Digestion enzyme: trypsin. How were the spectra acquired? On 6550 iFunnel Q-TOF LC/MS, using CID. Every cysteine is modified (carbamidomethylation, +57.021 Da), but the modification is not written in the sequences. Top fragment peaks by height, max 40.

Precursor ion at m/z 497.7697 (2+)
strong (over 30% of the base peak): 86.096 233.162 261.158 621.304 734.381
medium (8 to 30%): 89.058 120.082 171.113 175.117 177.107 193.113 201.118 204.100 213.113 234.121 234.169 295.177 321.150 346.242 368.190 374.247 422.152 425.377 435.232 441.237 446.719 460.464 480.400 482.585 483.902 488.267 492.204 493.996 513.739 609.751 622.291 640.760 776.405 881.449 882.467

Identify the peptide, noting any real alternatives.
LFLGEPYR
Est. probability: 99%

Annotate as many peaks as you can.
m/z 261.158: b2
m/z 734.381: y6
m/z 233.162: a2
m/z 86.096: imm(L/I)
m/z 621.304: y5
m/z 374.247: b3
m/z 881.449: y7
m/z 120.082: imm(F)
m/z 175.117: y1
m/z 435.232: y3
m/z 441.237: y7++
m/z 321.150: y2-NH3
m/z 346.242: a3
m/z 171.113: internal LG